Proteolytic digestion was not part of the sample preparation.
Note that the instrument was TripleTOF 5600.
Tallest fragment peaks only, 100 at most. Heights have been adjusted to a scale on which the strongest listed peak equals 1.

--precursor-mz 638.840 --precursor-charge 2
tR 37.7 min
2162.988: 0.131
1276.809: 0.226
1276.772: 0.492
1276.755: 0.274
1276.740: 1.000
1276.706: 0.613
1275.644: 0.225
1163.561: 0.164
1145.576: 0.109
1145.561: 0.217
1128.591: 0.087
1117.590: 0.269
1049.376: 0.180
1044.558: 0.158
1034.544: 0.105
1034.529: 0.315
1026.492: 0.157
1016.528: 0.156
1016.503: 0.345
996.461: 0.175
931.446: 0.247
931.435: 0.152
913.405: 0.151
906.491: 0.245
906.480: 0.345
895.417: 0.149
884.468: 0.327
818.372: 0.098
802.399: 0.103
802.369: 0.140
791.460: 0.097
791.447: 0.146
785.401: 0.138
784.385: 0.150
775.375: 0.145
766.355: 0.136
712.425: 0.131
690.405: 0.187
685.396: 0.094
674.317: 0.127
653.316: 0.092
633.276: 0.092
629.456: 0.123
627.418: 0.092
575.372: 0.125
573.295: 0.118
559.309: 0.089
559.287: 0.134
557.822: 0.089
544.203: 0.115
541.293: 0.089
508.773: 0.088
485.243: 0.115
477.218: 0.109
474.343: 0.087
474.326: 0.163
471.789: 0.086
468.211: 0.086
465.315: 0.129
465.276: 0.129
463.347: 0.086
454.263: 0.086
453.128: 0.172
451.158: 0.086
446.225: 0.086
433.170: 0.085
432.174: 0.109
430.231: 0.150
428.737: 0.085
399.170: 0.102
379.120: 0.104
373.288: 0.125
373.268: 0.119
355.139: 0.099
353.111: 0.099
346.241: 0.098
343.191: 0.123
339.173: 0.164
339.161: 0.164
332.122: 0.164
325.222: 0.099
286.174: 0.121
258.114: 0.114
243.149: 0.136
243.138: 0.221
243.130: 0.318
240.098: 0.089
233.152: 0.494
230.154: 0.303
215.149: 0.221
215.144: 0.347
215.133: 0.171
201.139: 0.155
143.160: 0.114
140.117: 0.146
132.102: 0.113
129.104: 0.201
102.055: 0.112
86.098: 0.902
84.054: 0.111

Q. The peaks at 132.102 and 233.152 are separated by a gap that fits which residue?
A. A difference of 101.050 is observed; it matches threonine (T), residue mass 101.048.

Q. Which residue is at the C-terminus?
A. That is leucine or isoleucine (L/I).

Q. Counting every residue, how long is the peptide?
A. 11 amino acid residues.

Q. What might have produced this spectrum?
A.
1. IEQDTDTKITI (very strong)

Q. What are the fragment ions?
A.
86.098: imm L/I
102.055: imm E
132.102: y1
233.152: y2
243.130: b2
343.191: a3
446.225: internal TDTK
468.211: b4-H2O
474.326: y4
508.773: y9-H2O 2+
573.295: b10 2+
575.372: y5
690.405: y6
791.447: y7
906.480: y8
931.435: b8
1016.528: y9-H2O
1026.492: b9-H2O
1034.529: y9
1145.561: b10
1163.561: y10

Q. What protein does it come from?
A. Insulin-like growth factor 2 mRNA-binding protein 3 (IGF2BP3, O00425), residues 302 to 312.

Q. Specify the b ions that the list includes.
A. b2, b8 and b10.

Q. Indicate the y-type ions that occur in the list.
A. y1, y2, y4, y5, y6, y7, y8, y9 and y10.